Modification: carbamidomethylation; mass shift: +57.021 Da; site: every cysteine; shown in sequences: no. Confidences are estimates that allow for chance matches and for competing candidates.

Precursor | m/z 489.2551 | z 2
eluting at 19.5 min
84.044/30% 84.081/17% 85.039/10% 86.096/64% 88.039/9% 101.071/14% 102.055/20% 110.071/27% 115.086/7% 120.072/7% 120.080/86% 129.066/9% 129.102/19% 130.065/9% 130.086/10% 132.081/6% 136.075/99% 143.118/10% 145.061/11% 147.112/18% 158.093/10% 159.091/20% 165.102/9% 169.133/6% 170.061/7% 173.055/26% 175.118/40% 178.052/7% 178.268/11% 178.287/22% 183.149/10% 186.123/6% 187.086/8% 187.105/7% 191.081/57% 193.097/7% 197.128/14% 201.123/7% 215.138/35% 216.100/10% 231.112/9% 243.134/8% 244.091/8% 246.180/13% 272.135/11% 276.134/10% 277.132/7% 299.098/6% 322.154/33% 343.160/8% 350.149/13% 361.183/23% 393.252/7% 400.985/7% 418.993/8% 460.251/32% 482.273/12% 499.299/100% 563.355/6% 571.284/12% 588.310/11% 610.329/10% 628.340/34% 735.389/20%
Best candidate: ELFQVGER
Conf.: fair
Annotated peaks: imm E-H2O at 84.04, imm L/I at 86.10, imm Q at 101.07, a1 at 102.06, imm F at 120.08, y1-NH3 at 158.09, y1 at 175.12, a2 at 215.14, b2 at 243.13, y3 at 361.18, y4 at 460.25, y5-NH3 at 571.28, y5 at 588.31

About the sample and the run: In terms of species, the sample is from Homo sapiens. Experimental condition: material: conditioned medium; strain: leader subpopulation. enzyme=trypsin. The measurements used Thermo Orbitrap Fusion Lumos Tribrid as the mass spectrometer and HCD for fragmentation.